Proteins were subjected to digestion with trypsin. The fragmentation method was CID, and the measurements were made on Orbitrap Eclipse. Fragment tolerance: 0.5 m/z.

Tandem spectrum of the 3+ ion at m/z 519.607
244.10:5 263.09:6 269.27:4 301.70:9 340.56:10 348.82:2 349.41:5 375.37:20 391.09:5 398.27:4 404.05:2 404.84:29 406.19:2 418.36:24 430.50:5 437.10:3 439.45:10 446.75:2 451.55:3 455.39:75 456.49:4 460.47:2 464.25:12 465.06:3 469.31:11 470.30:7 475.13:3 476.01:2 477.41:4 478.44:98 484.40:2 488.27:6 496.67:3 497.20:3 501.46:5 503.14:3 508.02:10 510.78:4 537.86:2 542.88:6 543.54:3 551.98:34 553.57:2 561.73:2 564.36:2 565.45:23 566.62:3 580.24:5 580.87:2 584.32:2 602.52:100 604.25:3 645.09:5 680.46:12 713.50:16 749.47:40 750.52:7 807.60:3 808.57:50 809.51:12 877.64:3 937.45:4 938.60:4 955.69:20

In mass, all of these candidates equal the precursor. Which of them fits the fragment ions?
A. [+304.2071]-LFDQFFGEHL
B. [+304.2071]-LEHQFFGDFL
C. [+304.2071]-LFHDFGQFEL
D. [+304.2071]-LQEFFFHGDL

Candidate A, [+304.2071]-LFDQFFGEHL.

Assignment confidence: confident
Peak identities:
269.27 → y2
398.27 → y3
455.39 → y4
602.52 → y5
301.70 → y5 2+
749.47 → y6
375.37 → y6 2+
877.64 → y7
439.45 → y7 2+
418.36 → b1
565.45 → b2
680.46 → b3
808.57 → b4
404.84 → b4 2+
955.69 → b5
478.44 → b5 2+
551.98 → b6 2+
713.50 → b9 2+
938.60 → b5-NH3
469.31 → b5-H2O 2+
456.49 → y4 13C
566.62 → b2 13C
750.52 → y6 13C
809.51 → b4 13C